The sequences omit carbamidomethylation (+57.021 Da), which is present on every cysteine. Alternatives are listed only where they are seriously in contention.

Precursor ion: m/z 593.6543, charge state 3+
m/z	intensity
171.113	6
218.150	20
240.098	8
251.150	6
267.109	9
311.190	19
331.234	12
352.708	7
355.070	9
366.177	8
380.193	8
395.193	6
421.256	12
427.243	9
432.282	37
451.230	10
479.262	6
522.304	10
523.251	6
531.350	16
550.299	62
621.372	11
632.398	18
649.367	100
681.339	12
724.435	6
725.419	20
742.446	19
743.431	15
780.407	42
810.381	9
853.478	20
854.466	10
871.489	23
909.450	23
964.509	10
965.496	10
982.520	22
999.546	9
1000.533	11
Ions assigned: b2 at 171.113, y2 at 218.150, IH internal at 251.150, HE internal at 267.109, y3 at 331.234, HEV internal at 366.177, IHE internal at 380.193, b4 at 421.256, y8-NH3^2 at 427.243, y4 at 432.282, AIHE internal at 451.230, IHEV internal at 479.262, a5 at 522.304, y5 at 531.350, b5 at 550.299, a6 at 621.372, b6 at 649.367, y7-H2O at 724.435, y7-NH3 at 725.419, y7 at 742.446, b7 at 780.407, y8-NH3 at 853.478, b8 at 909.450, y9-NH3 at 982.520, y9 at 999.546
Ranked matches: {"VAIHEVMEQQT(-18.01)VTIAK": 0.40}
Neutral mass: 1777.941 Da

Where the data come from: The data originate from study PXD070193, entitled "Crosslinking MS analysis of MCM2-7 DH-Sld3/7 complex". Organism of origin: Saccharomyces cerevisiae. Recorded for this sample: run type: fraction series; material: purified MCM2-7 double hexamer-Sld3/Sld7 protein complex; treatment: BS3 crosslinking; dose: 5 mM BS3; extract: tryptic peptides, size exclusion enriched crosslinked peptides; fraction: SEC fraction 9. Enzyme: trypsin. Spectra from Orbitrap Fusion Lumos.